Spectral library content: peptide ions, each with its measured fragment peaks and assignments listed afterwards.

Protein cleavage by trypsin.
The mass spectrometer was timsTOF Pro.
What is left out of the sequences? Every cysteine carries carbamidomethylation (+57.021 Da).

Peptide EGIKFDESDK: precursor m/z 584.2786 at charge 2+
- 226.12 6.12
- 244.13 3.67 = y2-H2O
- 246.10 3.91
- 262.12 4.52
- 281.17 5.28
- 320.19 5.28
- 345.20 5.51
- 349.17 8.42 = y3
- 361.58 6.05
- 391.20 4.06 = int(KFD)
- 392.12 4.14
- 393.15 3.75
- 404.18 4.06
- 413.19 3.98
- 417.14 6.51
- 424.18 4.29
- 426.71 3.45
- 427.26 3.83
- 434.71 4.59 = y7 2+
- 442.19 3.22
- 443.57 5.59
- 449.17 3.67
- 450.23 3.22
- 458.33 4.44
- 467.22 4.90
- 476.24 4.14
- 478.21 15.62 = y4
- 491.25 3.75 = y8 2+
- 497.27 3.83
- 525.27 3.45
- 526.26 7.58
- 547.26 4.59
- 557.30 14.78 = b5-H2O
- 559.18 4.44
- 562.26 4.14
- 586.25 4.06
- 593.24 27.95 = y5
- 594.21 3.29
- 636.26 3.67
- 647.20 4.14
- 672.33 21.67 = b6-H2O
- 686.37 3.29
- 690.35 21.74 = b6
- 703.37 5.97
- 705.27 3.29
- 722.30 17.46 = y6-H2O
- 740.31 100.00 = y6
- 741.35 3.37
- 751.38 4.52
- 819.39 6.05 = b7
- 824.48 3.29
- 850.39 4.14 = y7-H2O
- 851.39 6.12
- 860.41 3.22
- 860.43 3.45
- 868.40 50.29 = y7
- 868.45 3.98
- 888.41 4.21 = b8-H2O
- 892.39 7.66
- 929.40 3.45
- 935.41 3.52
- 1022.45 4.14
- 1149.54 41.19
- 1167.55 29.17 = p
P(correct): 0.99

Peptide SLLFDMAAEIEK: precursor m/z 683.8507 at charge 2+
- 118.65 4.30
- 254.15 2.66
- 263.10 2.71
- 272.12 3.00 = int(AAE)
- 276.16 2.94 = y2
- 287.15 3.73
- 314.17 2.66
- 315.17 4.24
- 333.12 3.28
- 376.19 10.30 = int(LFD)
- 379.20 3.28
- 389.15 6.16 = int(DMAA)
- 389.24 14.26 = y3
- 389.34 3.05
- 404.18 2.71
- 429.27 4.30
- 435.22 6.56
- 447.18 2.94
- 447.22 2.55
- 457.21 4.81
- 462.21 4.64
- 463.18 3.00
- 465.18 5.60 = int(FDMA)
- 470.21 2.60
- 473.15 2.83
- 477.78 3.22
- 490.20 3.05
- 490.22 2.94
- 491.19 5.09
- 514.24 2.55
- 516.21 3.11
- 517.23 3.00
- 518.20 3.56
- 530.26 2.77
- 538.25 3.96
- 558.28 3.85 = b5-H2O
- 578.26 2.94
- 585.34 2.83
- 586.26 2.83
- 589.32 33.94 = y5
- 604.28 4.13
- 612.80 2.60
- 619.28 2.71
- 631.27 10.69
- 647.25 3.11
- 650.30 4.02
- 660.35 27.83 = y6
- 661.40 2.66
- 664.33 3.05
- 665.26 31.32
- 716.46 9.67
- 761.31 2.94
- 766.38 2.71
- 772.32 3.11
- 778.34 12.33
- 791.40 41.11 = y7
- 791.62 2.94
- 839.53 3.73
- 906.42 100.00 = y8
- 907.49 5.49
- 1053.49 58.20 = y9
- 1058.61 12.89
- 1058.67 2.77
- 1166.58 29.08 = y10
P(correct): 0.99

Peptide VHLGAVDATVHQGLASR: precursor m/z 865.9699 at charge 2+
- 237.13 1.09
- 333.19 1.06 = y3
- 350.22 3.47 = b3
- 478.28 3.43 = b5
- 503.30 1.56 = y5
- 577.35 1.81 = b6
- 578.34 2.32
- 631.34 2.85 = y6
- 662.85 1.11 = y13 2+
- 751.38 1.86 = y7-NH3
- 768.41 2.14 = y7
- 816.47 1.60
- 964.52 1.00
- 968.53 1.21 = y9
- 1039.58 1.39 = y10
- 1154.59 3.78 = y11
- 1382.73 4.15
- 1494.80 9.90
- 1494.80 8.39 = y15
- 1515.55 1.00
- 1631.86 4.50 = y16
- 1695.90 2.77
- 1712.90 5.38
- 1730.92 100.00 = p
P(correct): 0.99

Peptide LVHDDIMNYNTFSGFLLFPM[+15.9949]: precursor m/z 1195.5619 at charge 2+
- 263.10 48.61 = y2
- 368.12 5.28 = int(HDD)
- 410.17 44.95 = y3
- 412.16 4.52
- 433.19 2.49
- 481.20 2.35 = int(HDDI)
- 490.19 2.00
- 507.26 1.86
- 523.26 16.92 = y4
- 542.30 2.35
- 580.27 3.11 = b5
- 607.22 2.38
- 636.34 4.14 = y5
- 637.34 5.42
- 649.80 2.07 = b11-H2O 2+
- 665.36 2.76 = a6
- 693.35 13.88 = b6
- 710.33 2.49
- 738.37 2.52
- 776.35 3.00
- 782.35 1.97
- 787.34 1.90
- 795.35 2.62 = b14-H2O 2+
- 809.89 2.07
- 823.90 3.04
- 840.43 4.11 = y7
- 861.42 2.28
- 864.90 2.28
- 869.38 2.69 = b15-NH3 2+
- 884.91 1.86
- 911.44 2.66
- 927.47 7.46 = y8
- 930.46 1.93
- 938.44 2.73 = b8
- 939.44 2.87 = b8 iso1
- 947.46 2.14
- 957.96 1.93
- 971.86 2.59
- 974.47 1.83
- 977.50 2.80
- 985.46 4.28
- 999.49 2.04
- 1043.51 2.76
- 1051.01 5.08
- 1056.52 3.52 = y9-H2O
- 1065.14 1.83
- 1066.01 2.42
- 1074.53 2.42 = y9
- 1096.52 2.52
- 1163.59 3.18
- 1185.93 2.00
- 1316.58 3.31 = b11
- 1463.66 2.80 = b12
- 1640.08 1.97
- 1755.79 9.18
- 1831.84 5.04
- 1850.86 6.84 = b16-NH3
- 1867.87 23.85 = b16
- 1961.92 17.88
- 1980.94 29.25 = b17
- 2109.98 30.76 = b18-H2O
- 2128.02 34.20 = b18
- 2373.10 11.36
- 2390.11 100.00 = p
P(correct): 0.99

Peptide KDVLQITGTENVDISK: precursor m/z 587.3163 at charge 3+
- 284.08 17.25
- 323.36 21.84
- 328.15 18.32
- 340.16 17.79
- 344.20 30.20
- 357.21 34.50
- 361.03 20.21
- 370.90 20.21
- 402.96 19.41
- 425.96 21.29
- 426.24 21.02
- 442.54 17.79
- 456.28 23.45 = b4
- 461.00 18.05
- 462.26 58.20 = y4
- 463.73 27.22
- 470.27 17.25
- 474.60 22.91
- 482.87 17.25
- 492.74 23.45
- 499.88 18.60
- 511.78 20.75
- 520.55 20.48
- 532.11 26.42
- 541.53 17.52
- 542.09 17.25
- 551.14 28.30
- 553.29 18.05
- 559.31 19.14
- 561.33 30.74
- 567.24 25.88
- 567.31 36.11 = b5-NH3
- 570.29 26.42
- 581.22 17.79
- 584.34 100.00 = b5
- 630.27 17.52
- 642.30 20.75
- 656.27 17.25
- 658.35 18.87
- 669.43 35.30 = a6
- 675.36 47.44 = y6
- 677.37 24.26
- 680.32 19.41
- 686.33 27.76
- 691.85 17.25
- 695.80 29.37
- 697.42 47.44 = b6
- 698.42 48.51
- 701.29 33.42
- 703.29 17.79
- 717.83 18.05
- 721.34 23.18
- 729.35 17.25
- 748.82 22.64
- 753.35 23.99
- 762.79 18.32
- 783.11 20.21
- 786.40 42.04 = y7-H2O
- 804.41 71.44 = y7
- 888.45 44.48
- 944.48 25.07
- 962.48 98.10 = y9
- 1045.51 20.75 = y10-H2O
- 1063.52 22.38 = y10
P(correct): 0.99